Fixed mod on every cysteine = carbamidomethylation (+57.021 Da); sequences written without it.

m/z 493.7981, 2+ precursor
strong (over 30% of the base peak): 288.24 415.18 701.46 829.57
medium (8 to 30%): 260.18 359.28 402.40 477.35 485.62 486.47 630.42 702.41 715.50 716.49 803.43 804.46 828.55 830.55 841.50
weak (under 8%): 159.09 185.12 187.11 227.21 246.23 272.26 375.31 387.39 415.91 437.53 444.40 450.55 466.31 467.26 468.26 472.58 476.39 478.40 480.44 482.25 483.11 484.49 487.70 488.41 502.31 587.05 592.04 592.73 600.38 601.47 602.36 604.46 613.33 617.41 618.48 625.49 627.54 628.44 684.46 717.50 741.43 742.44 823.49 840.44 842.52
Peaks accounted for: 246.23 y_2, 359.28 y_3, 715.50 y_6, 828.55 y_7, 415.18 y_7^2, 159.09 b_2, 272.26 b_3, 741.43 b_7, 840.44 b_8, 823.49 b_8-NH3
Candidate: SALDQIIVK, probability 0.99
Formula: C44H79N11O14
Monoisotopic mass: 985.5808 Da
Share of listed intensity explained: 16%
Precursor neutral mass: 985.582 Da
Order not shown by the fragments: S1-A2, D4-I6

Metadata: Sample from Magallana gigas. Sample conditions: material: gill mitochondria; extract: phosphoprotein-enriched mitochondrial proteins. Cleavage enzyme: trypsin. Method used for fragmentation: CID. Fragment masses are of low resolution, good to about 0.5 m/z.